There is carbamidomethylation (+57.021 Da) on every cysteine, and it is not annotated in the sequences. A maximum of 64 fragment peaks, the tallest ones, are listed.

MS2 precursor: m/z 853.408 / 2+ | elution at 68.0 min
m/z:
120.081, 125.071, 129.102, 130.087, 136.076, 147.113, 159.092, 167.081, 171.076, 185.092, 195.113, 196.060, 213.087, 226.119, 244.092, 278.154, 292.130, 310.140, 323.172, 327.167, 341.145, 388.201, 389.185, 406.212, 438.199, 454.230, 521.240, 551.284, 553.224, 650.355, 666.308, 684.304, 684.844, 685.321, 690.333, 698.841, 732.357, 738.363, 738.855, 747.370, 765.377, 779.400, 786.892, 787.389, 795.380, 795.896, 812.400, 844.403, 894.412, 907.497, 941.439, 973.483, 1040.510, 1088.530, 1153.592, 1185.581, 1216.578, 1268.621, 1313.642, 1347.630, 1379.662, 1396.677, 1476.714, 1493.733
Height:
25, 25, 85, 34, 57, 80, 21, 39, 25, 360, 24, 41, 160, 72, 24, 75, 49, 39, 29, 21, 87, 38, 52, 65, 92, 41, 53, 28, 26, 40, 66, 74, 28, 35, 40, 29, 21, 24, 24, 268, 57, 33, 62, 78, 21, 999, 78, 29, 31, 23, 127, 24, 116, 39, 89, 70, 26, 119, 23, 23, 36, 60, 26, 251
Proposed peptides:
* DPPQDLVEKYDQMK: 99%
Chemical formula: C74H116N18O26S | Theoretical neutral mass: 1704.8029 Da | Cleavages seen: 13 of 13 | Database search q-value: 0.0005 | Protein match: Apolipoprotein A-II (apoa2, A0A8P4KSP4) | Residues: 24-37 | Observed mass: 1704.801 Da | Residues whose order the peaks leave open: none
Interpreted peaks:
m/z 129.10: y1-H2O
m/z 130.09: y1-NH3
m/z 136.08: immonium Y
m/z 147.11: y1
m/z 185.09: a2
m/z 195.11: int(PP)
m/z 213.09: b2
m/z 226.12: int(PQ)
m/z 244.09: int(QD)
m/z 278.15: y2
m/z 292.13: b3-H2O
m/z 310.14: b3
m/z 323.17: int(PPQ)
m/z 341.15: int(PQD)
m/z 388.20: y3-H2O
m/z 389.19: y3-NH3
m/z 406.21: y3
m/z 438.20: b4
m/z 454.23: int(PQDL)
m/z 521.24: y4
m/z 551.28: int(PPQDL)
m/z 553.22: b5
m/z 650.36: int(PPQDLV)
m/z 666.31: b6
m/z 684.30: y5
m/z 690.33: y11-NH3++
m/z 698.84: y11++
m/z 738.36: y12-H2O++
m/z 738.86: y12-NH3++
m/z 747.37: y12++
m/z 765.38: b7
m/z 786.89: y13-H2O++
m/z 787.39: y13-NH3++
m/z 795.90: y13++
m/z 812.40: y6
m/z 844.40: parent-H2O++
m/z 941.44: y7
m/z 1040.51: y8
m/z 1153.59: y9
m/z 1185.58: b10
m/z 1268.62: y10
m/z 1379.66: y11-NH3
m/z 1396.68: y11
m/z 1476.71: y12-NH3
m/z 1493.73: y12

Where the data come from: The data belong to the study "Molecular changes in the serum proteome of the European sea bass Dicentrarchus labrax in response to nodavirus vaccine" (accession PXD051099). Taxonomy: Dicentrarchus labrax. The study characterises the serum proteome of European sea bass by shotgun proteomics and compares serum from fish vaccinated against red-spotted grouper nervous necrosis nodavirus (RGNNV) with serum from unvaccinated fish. Serum proteins run briefly into SDS-PAGE, excised as a single band, trypsin digested; peptides separated by reverse-phase nanoLC (Vanquish Neo) and analysed label-free on an Orbitrap Exploris 480. Digest: trypsin. MS/MS acquired on Orbitrap Exploris 480.